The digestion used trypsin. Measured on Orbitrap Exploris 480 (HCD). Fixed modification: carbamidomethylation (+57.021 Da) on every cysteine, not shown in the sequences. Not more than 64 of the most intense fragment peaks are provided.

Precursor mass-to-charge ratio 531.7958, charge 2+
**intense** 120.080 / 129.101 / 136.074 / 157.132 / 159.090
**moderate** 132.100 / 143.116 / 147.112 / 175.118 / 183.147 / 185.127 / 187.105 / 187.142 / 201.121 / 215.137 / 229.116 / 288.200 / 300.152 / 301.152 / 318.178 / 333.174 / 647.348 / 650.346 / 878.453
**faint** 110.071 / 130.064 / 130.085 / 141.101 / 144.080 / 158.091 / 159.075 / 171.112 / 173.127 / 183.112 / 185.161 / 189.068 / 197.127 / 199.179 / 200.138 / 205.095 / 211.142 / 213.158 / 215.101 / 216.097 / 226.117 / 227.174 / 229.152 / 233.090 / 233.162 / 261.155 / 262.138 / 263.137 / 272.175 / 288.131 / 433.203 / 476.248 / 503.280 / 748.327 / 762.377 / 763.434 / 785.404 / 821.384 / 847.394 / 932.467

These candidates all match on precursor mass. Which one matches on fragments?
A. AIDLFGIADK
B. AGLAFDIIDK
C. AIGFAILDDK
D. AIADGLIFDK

Answer A: AIDLFGIADK.

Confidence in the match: high
Explained peaks: 120.080 (imm F), 129.101 (y1-H2O), 130.085 (y1-NH3), 147.112 (y1), 157.132 (a2), 185.127 (b2), 262.138 (y2), 300.152 (b3), 318.178 (int LFG), 333.174 (y3), 433.203 (int DLFG), 503.280 (y5), 650.346 (y6), 763.434 (y7), 878.453 (y8)